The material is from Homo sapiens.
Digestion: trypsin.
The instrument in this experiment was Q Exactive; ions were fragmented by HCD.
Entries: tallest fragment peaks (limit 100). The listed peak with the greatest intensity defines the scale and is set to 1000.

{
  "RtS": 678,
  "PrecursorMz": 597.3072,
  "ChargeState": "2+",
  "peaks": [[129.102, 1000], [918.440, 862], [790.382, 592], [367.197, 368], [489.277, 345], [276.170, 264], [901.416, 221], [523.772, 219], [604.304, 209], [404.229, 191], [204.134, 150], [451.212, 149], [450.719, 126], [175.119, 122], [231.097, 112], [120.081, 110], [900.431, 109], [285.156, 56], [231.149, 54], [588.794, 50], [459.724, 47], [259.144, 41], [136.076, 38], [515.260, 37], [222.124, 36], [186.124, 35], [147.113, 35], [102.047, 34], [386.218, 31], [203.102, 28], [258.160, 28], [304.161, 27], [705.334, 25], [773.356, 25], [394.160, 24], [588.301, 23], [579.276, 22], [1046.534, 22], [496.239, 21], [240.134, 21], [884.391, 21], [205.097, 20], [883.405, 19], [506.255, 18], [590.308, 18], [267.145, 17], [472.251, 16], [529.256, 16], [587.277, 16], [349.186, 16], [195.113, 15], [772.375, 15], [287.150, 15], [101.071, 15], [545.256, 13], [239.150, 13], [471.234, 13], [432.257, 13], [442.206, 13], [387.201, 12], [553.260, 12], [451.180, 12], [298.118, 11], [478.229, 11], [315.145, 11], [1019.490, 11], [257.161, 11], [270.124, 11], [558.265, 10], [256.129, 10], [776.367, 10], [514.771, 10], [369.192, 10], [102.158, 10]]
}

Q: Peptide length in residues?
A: It has 9 residues.

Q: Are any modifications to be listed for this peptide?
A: Yes, the peptide carries deamidation on N5.

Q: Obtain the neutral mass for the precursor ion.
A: A neutral mass of 1192.600 Da follows from (m/z − 1.00728) × 2.

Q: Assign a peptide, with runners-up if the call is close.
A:
- FKQWN[Deamidated]GKER	0.99

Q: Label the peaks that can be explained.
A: 175.119 y_1+, 304.161 y_2+, 432.257 y_3+, 489.277 y_4+, 604.304 y_5+, 790.382 y_6+, 918.440 y_7+, 459.724 y_7++, 1046.534 y_8+, 523.772 y_8++, 276.170 b_2+, 404.229 b_3+, 590.308 b_4+, 705.334 b_5+, 1019.490 b_8+, 472.251 y_4-NH3+, 587.277 y_5-NH3+, 772.375 y_6-H2O+, 773.356 y_6-NH3+, 900.431 y_7-H2O+, 901.416 y_7-NH3+, 450.719 y_7-H2O++, 451.212 y_7-NH3++, 514.771 y_8-H2O++, 515.260 y_8-NH3++, 258.160 b_2-H2O+, 259.144 b_2-NH3+, 386.218 b_3-H2O+, 387.201 b_3-NH3+, 588.301 precursor-H2O++, 588.794 precursor-NH3++, 186.124 internal GK, 257.161 internal KQ, 287.150 internal QW-CO, 315.145 internal QW, 558.265 internal KQWN[Deamidated], 101.071 immonium Q, 120.081 immonium F